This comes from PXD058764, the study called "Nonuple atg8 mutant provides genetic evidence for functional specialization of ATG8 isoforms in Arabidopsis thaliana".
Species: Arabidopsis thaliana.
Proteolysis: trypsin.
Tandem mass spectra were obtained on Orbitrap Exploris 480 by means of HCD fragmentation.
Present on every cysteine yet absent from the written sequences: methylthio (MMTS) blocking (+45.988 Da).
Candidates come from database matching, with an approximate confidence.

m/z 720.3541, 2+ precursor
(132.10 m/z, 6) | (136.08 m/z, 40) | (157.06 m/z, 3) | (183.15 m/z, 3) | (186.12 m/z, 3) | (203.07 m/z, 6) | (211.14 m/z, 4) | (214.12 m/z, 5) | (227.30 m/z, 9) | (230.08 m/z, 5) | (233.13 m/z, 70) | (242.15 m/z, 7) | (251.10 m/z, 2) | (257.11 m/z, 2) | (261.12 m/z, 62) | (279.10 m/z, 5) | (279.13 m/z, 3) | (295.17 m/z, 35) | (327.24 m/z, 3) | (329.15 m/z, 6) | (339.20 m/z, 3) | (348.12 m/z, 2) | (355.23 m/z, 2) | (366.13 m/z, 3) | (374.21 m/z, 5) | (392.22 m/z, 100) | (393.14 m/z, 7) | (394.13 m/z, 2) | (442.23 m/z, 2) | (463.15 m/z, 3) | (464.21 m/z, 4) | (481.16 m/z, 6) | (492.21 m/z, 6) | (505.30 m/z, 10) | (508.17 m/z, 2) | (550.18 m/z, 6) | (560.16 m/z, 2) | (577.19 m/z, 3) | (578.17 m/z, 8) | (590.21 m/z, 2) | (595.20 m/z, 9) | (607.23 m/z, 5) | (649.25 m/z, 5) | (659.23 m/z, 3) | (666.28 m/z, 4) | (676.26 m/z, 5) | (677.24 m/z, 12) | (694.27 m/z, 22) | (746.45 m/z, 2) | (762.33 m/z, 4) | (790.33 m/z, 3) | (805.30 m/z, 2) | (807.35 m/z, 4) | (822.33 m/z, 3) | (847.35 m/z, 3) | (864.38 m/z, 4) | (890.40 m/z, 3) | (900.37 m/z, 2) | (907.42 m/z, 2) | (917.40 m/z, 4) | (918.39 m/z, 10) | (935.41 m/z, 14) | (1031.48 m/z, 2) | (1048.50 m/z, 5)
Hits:
1. SDYDNVIGALPYL, secure, 99%
Modified residues: none
Molecular formula: C66H98N14O22
Monoisotopic mass: 1438.6980 Da
Share of listed intensity explained: 90%
Backbone bonds with an ion: 11 of 12
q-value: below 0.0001
Protein: Large ribosomal subunit protein bL35c (RPL35, Q8VZ55)
Precursor neutral mass: 1438.694 Da
Peptide ends: one end was not made by the enzyme
Residues the ladder does not order: S1-D2
Labelled peaks:
132.10  y1
136.08  Imm-Y
183.15  internal LP-CO
186.12  internal NV-CO
203.07  b2
211.14  internal LP
214.12  internal NV
230.08  internal DN
233.13  internal PY-CO
242.15  internal IGA
251.10  internal DY-CO
261.12  internal PY
279.10  internal DY
295.17  y2
329.15  internal DNV
339.20  internal GALP
348.12  b3-H2O
355.23  internal IGAL
366.13  b3
374.21  y3-H2O
392.22  y3
393.14  internal YDN
394.13  internal DYD
442.23  internal DNVI
463.15  b4-H2O
481.16  b4
492.21  internal YDNV
505.30  y4
508.17  internal DYDN
577.19  b5-H2O
578.17  b5-NH3
595.20  b5
666.28  a6
676.26  b6-H2O
677.24  b6-NH3
694.27  b6
746.45  y7
790.33  b7-NH3
807.35  b7
847.35  b8-NH3
864.38  b8
907.42  a9
917.40  b9-H2O
918.39  b9-NH3
935.41  b9
1031.48  b10-NH3
1048.50  b10